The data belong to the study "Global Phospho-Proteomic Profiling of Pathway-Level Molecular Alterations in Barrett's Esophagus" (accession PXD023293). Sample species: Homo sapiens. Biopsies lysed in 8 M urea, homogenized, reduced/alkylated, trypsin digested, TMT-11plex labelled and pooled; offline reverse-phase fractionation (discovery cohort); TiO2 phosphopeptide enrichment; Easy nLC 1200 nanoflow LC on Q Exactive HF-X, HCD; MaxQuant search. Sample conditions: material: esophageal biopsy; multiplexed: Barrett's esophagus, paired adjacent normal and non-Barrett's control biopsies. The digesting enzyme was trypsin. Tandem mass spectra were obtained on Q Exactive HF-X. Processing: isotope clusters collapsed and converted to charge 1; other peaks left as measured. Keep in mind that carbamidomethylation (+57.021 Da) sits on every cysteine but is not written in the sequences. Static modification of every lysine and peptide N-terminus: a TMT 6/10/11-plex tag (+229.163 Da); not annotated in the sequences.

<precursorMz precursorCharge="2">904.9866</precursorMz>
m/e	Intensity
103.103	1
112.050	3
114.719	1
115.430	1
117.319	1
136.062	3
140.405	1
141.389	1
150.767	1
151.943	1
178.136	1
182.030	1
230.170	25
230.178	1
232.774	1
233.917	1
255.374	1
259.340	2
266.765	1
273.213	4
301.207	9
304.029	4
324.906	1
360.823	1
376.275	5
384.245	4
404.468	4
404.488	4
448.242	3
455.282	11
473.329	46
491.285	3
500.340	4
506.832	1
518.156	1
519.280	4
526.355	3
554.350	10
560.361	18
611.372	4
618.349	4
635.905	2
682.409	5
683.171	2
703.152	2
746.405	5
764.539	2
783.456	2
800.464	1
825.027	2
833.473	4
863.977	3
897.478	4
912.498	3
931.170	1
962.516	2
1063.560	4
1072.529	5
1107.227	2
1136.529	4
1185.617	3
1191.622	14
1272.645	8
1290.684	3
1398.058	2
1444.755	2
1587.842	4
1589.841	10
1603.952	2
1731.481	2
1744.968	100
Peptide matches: {"AM(ox)AVGATECISPK": "99%"}
Formula: C71[13C]8H135N17[15N]2O24S2; Monoisotopic mass: 1807.9578 Da; Share of listed intensity explained: 53%; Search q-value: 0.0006; Source protein: All-trans-retinol dehydrogenase [NAD(+)] ADH7 (ADH7, P40394); Protein positions: 244-256; Precursor neutral mass: 1807.959 Da
Annotated peaks: 230.170 = whole tag, 273.213 = a1, 301.207 = b1, 376.275 = y1, 384.245 = b2-CH4SO, 448.242 = b2, 455.282 = b3-CH4SO, 473.329 = y2, 491.285 = a3, 519.280 = b3, 554.350 = b4-CH4SO, 560.361 = y3, 611.372 = b5-CH4SO, 618.349 = b4, 682.409 = b6-CH4SO, 746.405 = b6, 783.456 = b7-CH4SO, 833.473 = y5, 912.498 = b8-CH4SO, 962.516 = y6, 1063.560 = y7, 1072.529 = b9-CH4SO, 1136.529 = b9, 1185.617 = b10-CH4SO, 1191.622 = y9, 1272.645 = b11-CH4SO, 1290.684 = y10, 1444.755 = y12-CH4SO